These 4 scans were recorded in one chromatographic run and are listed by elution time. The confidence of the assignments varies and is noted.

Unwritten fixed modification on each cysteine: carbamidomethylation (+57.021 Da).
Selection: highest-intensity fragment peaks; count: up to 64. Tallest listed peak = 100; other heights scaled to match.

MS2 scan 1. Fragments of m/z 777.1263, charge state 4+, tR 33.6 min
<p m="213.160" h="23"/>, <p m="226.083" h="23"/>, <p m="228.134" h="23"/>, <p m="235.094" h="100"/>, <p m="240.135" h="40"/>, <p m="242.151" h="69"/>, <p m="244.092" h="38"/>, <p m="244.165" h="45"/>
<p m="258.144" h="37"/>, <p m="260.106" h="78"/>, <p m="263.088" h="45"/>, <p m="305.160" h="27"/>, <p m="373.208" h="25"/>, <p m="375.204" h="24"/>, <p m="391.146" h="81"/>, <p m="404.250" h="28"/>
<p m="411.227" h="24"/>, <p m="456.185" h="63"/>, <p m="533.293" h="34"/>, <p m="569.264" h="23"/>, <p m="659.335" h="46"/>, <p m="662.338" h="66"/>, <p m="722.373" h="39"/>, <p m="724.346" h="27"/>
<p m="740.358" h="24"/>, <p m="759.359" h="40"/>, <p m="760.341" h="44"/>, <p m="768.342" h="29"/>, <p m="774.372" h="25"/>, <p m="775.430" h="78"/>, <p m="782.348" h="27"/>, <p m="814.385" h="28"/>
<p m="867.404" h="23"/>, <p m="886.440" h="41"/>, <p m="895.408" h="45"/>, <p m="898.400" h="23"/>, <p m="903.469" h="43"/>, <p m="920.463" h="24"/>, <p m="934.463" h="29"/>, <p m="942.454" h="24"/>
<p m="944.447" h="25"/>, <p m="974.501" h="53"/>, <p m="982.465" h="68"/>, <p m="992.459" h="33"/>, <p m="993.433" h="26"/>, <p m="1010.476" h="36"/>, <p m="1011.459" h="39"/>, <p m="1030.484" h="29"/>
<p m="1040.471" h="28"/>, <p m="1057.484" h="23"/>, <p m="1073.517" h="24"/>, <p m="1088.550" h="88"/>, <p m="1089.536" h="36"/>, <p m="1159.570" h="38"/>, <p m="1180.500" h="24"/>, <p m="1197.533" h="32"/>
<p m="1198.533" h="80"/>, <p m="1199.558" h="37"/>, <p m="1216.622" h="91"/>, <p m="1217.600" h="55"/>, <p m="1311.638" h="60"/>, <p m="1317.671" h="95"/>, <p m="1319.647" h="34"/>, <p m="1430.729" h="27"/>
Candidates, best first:
  MMQVENELDKAQEELTGANAQLEEKEK (prob. 90%)
Intensity explained: 37%; Residues whose order the peaks leave open: V4-E14, G17-A18, K25-K27
Marked peaks:
<p m="213.160" h="23"/> none, <p m="226.083" h="23"/> none, <p m="228.134" h="23"/> none, <p m="235.094" h="100"/> a2+, <p m="240.135" h="40"/> none, <p m="242.151" h="69"/> none, <p m="244.092" h="38"/> none, <p m="244.165" h="45"/> none
<p m="258.144" h="37"/> y2-H2O+, <p m="260.106" h="78"/> none, <p m="263.088" h="45"/> b2+, <p m="305.160" h="27"/> none, <p m="373.208" h="25"/> none, <p m="375.204" h="24"/> none, <p m="391.146" h="81"/> b3+, <p m="404.250" h="28"/> y3+
<p m="411.227" h="24"/> none, <p m="456.185" h="63"/> none, <p m="533.293" h="34"/> y4+, <p m="569.264" h="23"/> none, <p m="659.335" h="46"/> y12++, <p m="662.338" h="66"/> y5+, <p m="722.373" h="39"/> none, <p m="724.346" h="27"/> none
<p m="740.358" h="24"/> none, <p m="759.359" h="40"/> none, <p m="760.341" h="44"/> none, <p m="768.342" h="29"/> none, <p m="774.372" h="25"/> none, <p m="775.430" h="78"/> y6+, <p m="782.348" h="27"/> none, <p m="814.385" h="28"/> none
<p m="867.404" h="23"/> none, <p m="886.440" h="41"/> y7-NH3+, <p m="895.408" h="45"/> none, <p m="898.400" h="23"/> none, <p m="903.469" h="43"/> y7+, <p m="920.463" h="24"/> none, <p m="934.463" h="29"/> none, <p m="942.454" h="24"/> none
<p m="944.447" h="25"/> none, <p m="974.501" h="53"/> y8+, <p m="982.465" h="68"/> none, <p m="992.459" h="33"/> none, <p m="993.433" h="26"/> none, <p m="1010.476" h="36"/> none, <p m="1011.459" h="39"/> none, <p m="1030.484" h="29"/> none
<p m="1040.471" h="28"/> none, <p m="1057.484" h="23"/> b19-H2O++, <p m="1073.517" h="24"/> none, <p m="1088.550" h="88"/> y9+, <p m="1089.536" h="36"/> none, <p m="1159.570" h="38"/> none, <p m="1180.500" h="24"/> none, <p m="1197.533" h="32"/> none
<p m="1198.533" h="80"/> none, <p m="1199.558" h="37"/> none, <p m="1216.622" h="91"/> y11+, <p m="1217.600" h="55"/> none, <p m="1311.638" h="60"/> none, <p m="1317.671" h="95"/> y12+, <p m="1319.647" h="34"/> none, <p m="1430.729" h="27"/> y13+

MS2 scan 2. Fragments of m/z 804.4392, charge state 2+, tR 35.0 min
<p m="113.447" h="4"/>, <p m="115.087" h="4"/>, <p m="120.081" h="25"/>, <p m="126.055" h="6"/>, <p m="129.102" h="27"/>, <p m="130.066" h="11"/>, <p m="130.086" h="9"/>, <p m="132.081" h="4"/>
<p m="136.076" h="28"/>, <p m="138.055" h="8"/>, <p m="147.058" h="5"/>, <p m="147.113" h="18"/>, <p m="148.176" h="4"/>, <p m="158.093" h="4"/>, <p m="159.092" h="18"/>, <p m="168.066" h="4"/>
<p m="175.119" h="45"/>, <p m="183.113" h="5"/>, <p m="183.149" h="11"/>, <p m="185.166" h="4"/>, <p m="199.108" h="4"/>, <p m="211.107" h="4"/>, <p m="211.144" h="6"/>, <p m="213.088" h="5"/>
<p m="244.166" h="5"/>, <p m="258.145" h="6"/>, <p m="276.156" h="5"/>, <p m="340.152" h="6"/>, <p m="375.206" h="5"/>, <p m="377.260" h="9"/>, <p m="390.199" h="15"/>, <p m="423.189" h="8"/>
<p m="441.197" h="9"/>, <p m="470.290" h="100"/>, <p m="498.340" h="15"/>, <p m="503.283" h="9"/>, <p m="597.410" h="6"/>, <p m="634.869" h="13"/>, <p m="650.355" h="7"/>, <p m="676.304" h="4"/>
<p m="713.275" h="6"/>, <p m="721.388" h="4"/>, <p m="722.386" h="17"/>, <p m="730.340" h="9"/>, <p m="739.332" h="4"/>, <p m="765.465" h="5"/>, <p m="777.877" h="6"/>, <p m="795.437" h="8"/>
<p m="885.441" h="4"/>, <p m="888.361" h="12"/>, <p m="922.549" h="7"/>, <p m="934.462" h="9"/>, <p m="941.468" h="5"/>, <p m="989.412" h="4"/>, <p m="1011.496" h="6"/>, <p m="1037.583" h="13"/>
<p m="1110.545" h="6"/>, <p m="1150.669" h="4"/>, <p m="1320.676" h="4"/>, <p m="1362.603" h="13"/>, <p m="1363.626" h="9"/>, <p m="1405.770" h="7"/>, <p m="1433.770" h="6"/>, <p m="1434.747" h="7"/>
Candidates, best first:
  (-17.03)-QVETLDGERVPLLR (prob. 95%)
Intensity explained: 44%; Residues whose order the peaks leave open: Q1-V2, L5-D6, G7-R9, P11-L12
Marked peaks:
<p m="113.447" h="4"/> none, <p m="115.087" h="4"/> none, <p m="120.081" h="25"/> none, <p m="126.055" h="6"/> none, <p m="129.102" h="27"/> none, <p m="130.066" h="11"/> none, <p m="130.086" h="9"/> none, <p m="132.081" h="4"/> none
<p m="136.076" h="28"/> none, <p m="138.055" h="8"/> none, <p m="147.058" h="5"/> none, <p m="147.113" h="18"/> none, <p m="148.176" h="4"/> none, <p m="158.093" h="4"/> y1-NH3+, <p m="159.092" h="18"/> none, <p m="168.066" h="4"/> none
<p m="175.119" h="45"/> y1+, <p m="183.113" h="5"/> a2+, <p m="183.149" h="11"/> int PL-CO, <p m="185.166" h="4"/> none, <p m="199.108" h="4"/> none, <p m="211.107" h="4"/> b2+, <p m="211.144" h="6"/> int PL, <p m="213.088" h="5"/> none
<p m="244.166" h="5"/> none, <p m="258.145" h="6"/> none, <p m="276.156" h="5"/> none, <p m="340.152" h="6"/> b3+, <p m="375.206" h="5"/> none, <p m="377.260" h="9"/> none, <p m="390.199" h="15"/> none, <p m="423.189" h="8"/> b4-H2O+
<p m="441.197" h="9"/> b4+, <p m="470.290" h="100"/> y8++, <p m="498.340" h="15"/> y4+, <p m="503.283" h="9"/> none, <p m="597.410" h="6"/> y5+, <p m="634.869" h="13"/> y11++, <p m="650.355" h="7"/> none, <p m="676.304" h="4"/> none
<p m="713.275" h="6"/> none, <p m="721.388" h="4"/> none, <p m="722.386" h="17"/> none, <p m="730.340" h="9"/> none, <p m="739.332" h="4"/> none, <p m="765.465" h="5"/> none, <p m="777.877" h="6"/> none, <p m="795.437" h="8"/> parent-H2O++
<p m="885.441" h="4"/> none, <p m="888.361" h="12"/> none, <p m="922.549" h="7"/> y8-NH3+, <p m="934.462" h="9"/> none, <p m="941.468" h="5"/> none, <p m="989.412" h="4"/> none, <p m="1011.496" h="6"/> none, <p m="1037.583" h="13"/> y9-NH3+
<p m="1110.545" h="6"/> b10+, <p m="1150.669" h="4"/> y10-NH3+, <p m="1320.676" h="4"/> b12+, <p m="1362.603" h="13"/> none, <p m="1363.626" h="9"/> none, <p m="1405.770" h="7"/> a13+, <p m="1433.770" h="6"/> b13+, <p m="1434.747" h="7"/> none

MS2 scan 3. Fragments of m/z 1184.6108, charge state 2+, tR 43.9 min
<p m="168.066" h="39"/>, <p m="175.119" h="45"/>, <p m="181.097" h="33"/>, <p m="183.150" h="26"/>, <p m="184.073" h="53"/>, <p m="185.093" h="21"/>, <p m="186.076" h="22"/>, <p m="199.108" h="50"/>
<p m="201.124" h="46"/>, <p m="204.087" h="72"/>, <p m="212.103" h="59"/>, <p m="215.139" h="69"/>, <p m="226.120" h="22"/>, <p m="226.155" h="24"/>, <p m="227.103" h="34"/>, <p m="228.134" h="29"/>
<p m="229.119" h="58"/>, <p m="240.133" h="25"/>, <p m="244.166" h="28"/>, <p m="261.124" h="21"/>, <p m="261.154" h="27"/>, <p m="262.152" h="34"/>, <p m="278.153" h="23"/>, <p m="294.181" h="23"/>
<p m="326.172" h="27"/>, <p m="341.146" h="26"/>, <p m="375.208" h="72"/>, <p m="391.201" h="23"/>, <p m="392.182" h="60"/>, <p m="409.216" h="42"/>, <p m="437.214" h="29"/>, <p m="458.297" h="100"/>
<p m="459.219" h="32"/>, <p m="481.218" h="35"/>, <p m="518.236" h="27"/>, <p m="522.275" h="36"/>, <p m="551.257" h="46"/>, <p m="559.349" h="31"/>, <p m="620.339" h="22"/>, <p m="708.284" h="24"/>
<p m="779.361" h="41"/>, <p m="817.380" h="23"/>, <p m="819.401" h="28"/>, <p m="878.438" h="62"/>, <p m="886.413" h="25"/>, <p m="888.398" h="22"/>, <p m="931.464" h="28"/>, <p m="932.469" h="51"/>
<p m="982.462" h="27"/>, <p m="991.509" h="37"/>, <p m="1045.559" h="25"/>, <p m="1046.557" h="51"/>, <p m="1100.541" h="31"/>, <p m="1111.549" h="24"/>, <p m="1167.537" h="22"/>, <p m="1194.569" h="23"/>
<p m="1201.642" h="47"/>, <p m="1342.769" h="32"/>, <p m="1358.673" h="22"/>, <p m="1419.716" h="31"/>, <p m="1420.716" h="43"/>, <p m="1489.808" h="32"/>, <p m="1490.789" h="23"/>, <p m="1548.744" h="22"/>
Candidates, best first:
  DIYISSEAFTVENNLLTPTLK (prob. 70%)
  something unlisted (prob. 30%)
Marked peaks:
<p m="168.066" h="39"/> none, <p m="175.119" h="45"/> none, <p m="181.097" h="33"/> none, <p m="183.150" h="26"/> none, <p m="184.073" h="53"/> none, <p m="185.093" h="21"/> none, <p m="186.076" h="22"/> none, <p m="199.108" h="50"/> none
<p m="201.124" h="46"/> a2+, <p m="204.087" h="72"/> none, <p m="212.103" h="59"/> none, <p m="215.139" h="69"/> none, <p m="226.120" h="22"/> none, <p m="226.155" h="24"/> none, <p m="227.103" h="34"/> none, <p m="228.134" h="29"/> none
<p m="229.119" h="58"/> b2+, <p m="240.133" h="25"/> none, <p m="244.166" h="28"/> none, <p m="261.124" h="21"/> none, <p m="261.154" h="27"/> none, <p m="262.152" h="34"/> none, <p m="278.153" h="23"/> none, <p m="294.181" h="23"/> none
<p m="326.172" h="27"/> none, <p m="341.146" h="26"/> none, <p m="375.208" h="72"/> none, <p m="391.201" h="23"/> none, <p m="392.182" h="60"/> b3+, <p m="409.216" h="42"/> none, <p m="437.214" h="29"/> none, <p m="458.297" h="100"/> y4+
<p m="459.219" h="32"/> none, <p m="481.218" h="35"/> none, <p m="518.236" h="27"/> none, <p m="522.275" h="36"/> none, <p m="551.257" h="46"/> none, <p m="559.349" h="31"/> y5+, <p m="620.339" h="22"/> none, <p m="708.284" h="24"/> none
<p m="779.361" h="41"/> none, <p m="817.380" h="23"/> none, <p m="819.401" h="28"/> none, <p m="878.438" h="62"/> none, <p m="886.413" h="25"/> none, <p m="888.398" h="22"/> none, <p m="931.464" h="28"/> none, <p m="932.469" h="51"/> none
<p m="982.462" h="27"/> none, <p m="991.509" h="37"/> none, <p m="1045.559" h="25"/> none, <p m="1046.557" h="51"/> none, <p m="1100.541" h="31"/> none, <p m="1111.549" h="24"/> none, <p m="1167.537" h="22"/> none, <p m="1194.569" h="23"/> none
<p m="1201.642" h="47"/> none, <p m="1342.769" h="32"/> y12+, <p m="1358.673" h="22"/> none, <p m="1419.716" h="31"/> none, <p m="1420.716" h="43"/> none, <p m="1489.808" h="32"/> y13+, <p m="1490.789" h="23"/> none, <p m="1548.744" h="22"/> none

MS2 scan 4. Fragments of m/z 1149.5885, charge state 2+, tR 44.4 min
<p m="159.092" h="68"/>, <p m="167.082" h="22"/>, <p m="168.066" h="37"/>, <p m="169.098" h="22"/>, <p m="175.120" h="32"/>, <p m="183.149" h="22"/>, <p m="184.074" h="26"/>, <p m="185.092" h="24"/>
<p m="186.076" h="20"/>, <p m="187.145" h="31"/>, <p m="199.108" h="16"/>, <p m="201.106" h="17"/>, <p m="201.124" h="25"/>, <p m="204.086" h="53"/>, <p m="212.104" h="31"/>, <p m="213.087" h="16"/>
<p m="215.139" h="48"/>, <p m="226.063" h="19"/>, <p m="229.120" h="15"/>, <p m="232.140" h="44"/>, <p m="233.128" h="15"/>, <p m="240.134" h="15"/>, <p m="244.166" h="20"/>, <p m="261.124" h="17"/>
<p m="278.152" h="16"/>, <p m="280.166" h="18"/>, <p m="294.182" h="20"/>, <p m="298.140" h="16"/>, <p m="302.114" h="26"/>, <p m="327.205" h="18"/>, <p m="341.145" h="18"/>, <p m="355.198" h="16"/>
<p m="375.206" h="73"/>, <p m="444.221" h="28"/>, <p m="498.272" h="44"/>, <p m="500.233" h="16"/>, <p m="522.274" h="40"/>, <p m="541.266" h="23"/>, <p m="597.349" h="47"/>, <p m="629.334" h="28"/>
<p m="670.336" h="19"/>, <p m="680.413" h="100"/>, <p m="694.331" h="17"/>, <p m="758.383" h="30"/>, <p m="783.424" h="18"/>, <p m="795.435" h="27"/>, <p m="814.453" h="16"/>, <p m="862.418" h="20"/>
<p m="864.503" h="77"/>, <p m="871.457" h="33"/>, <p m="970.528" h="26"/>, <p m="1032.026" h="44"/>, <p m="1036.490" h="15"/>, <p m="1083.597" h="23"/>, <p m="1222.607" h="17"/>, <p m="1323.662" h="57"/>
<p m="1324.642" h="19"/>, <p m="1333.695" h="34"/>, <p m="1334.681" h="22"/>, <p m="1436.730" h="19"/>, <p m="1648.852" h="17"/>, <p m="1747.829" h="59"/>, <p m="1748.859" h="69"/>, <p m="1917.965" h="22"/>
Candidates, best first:
  TLLSADNFITENDPAVVGFFK (prob. 90%)
Intensity explained: 20%; Residues whose order the peaks leave open: T1-L2, L3-F8, E11-D13, P14-V16, G18-F19, F20-K21
Marked peaks:
<p m="159.092" h="68"/> none, <p m="167.082" h="22"/> none, <p m="168.066" h="37"/> none, <p m="169.098" h="22"/> none, <p m="175.120" h="32"/> none, <p m="183.149" h="22"/> none, <p m="184.074" h="26"/> none, <p m="185.092" h="24"/> none
<p m="186.076" h="20"/> none, <p m="187.145" h="31"/> a2+, <p m="199.108" h="16"/> none, <p m="201.106" h="17"/> none, <p m="201.124" h="25"/> none, <p m="204.086" h="53"/> none, <p m="212.104" h="31"/> none, <p m="213.087" h="16"/> none
<p m="215.139" h="48"/> b2+, <p m="226.063" h="19"/> none, <p m="229.120" h="15"/> none, <p m="232.140" h="44"/> none, <p m="233.128" h="15"/> none, <p m="240.134" h="15"/> none, <p m="244.166" h="20"/> none, <p m="261.124" h="17"/> none
<p m="278.152" h="16"/> none, <p m="280.166" h="18"/> none, <p m="294.182" h="20"/> y2+, <p m="298.140" h="16"/> none, <p m="302.114" h="26"/> none, <p m="327.205" h="18"/> none, <p m="341.145" h="18"/> none, <p m="355.198" h="16"/> none
<p m="375.206" h="73"/> none, <p m="444.221" h="28"/> none, <p m="498.272" h="44"/> y4+, <p m="500.233" h="16"/> none, <p m="522.274" h="40"/> none, <p m="541.266" h="23"/> none, <p m="597.349" h="47"/> y5+, <p m="629.334" h="28"/> none
<p m="670.336" h="19"/> none, <p m="680.413" h="100"/> none, <p m="694.331" h="17"/> none, <p m="758.383" h="30"/> none, <p m="783.424" h="18"/> none, <p m="795.435" h="27"/> none, <p m="814.453" h="16"/> none, <p m="862.418" h="20"/> b8+
<p m="864.503" h="77"/> y8+, <p m="871.457" h="33"/> none, <p m="970.528" h="26"/> none, <p m="1032.026" h="44"/> none, <p m="1036.490" h="15"/> none, <p m="1083.597" h="23"/> none, <p m="1222.607" h="17"/> y11+, <p m="1323.662" h="57"/> y12+
<p m="1324.642" h="19"/> none, <p m="1333.695" h="34"/> none, <p m="1334.681" h="22"/> none, <p m="1436.730" h="19"/> y13+, <p m="1648.852" h="17"/> none, <p m="1747.829" h="59"/> none, <p m="1748.859" h="69"/> none, <p m="1917.965" h="22"/> none

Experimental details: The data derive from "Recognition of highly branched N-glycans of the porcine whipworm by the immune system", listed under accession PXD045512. Sample from Trichuris suis. The study characterises N-glycans of the porcine whipworm Trichuris suis and tests their recognition by lectins, C-reactive protein and infected pig sera using a natural glycan microarray. The deposited LC-MS/MS run is a proteomic identification of a selected SDS-PAGE gel band from worm material. Digestion was done with trypsin. The experiment used Q Exactive as its mass spectrometer.